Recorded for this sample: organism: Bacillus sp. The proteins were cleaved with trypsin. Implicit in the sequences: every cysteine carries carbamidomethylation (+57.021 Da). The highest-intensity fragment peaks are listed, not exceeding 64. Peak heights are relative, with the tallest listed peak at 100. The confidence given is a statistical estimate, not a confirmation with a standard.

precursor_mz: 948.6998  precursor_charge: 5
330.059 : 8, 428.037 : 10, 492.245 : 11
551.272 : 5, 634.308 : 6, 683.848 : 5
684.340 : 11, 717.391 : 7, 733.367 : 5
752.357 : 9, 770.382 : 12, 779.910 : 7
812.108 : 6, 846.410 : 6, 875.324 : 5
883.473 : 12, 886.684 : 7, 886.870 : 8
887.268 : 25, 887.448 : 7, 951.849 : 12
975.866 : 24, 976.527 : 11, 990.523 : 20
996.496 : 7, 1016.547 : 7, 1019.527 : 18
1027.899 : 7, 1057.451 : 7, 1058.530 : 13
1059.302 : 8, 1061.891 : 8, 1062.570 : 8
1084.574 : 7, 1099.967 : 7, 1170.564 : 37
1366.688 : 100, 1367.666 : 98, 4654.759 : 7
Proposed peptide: unassigned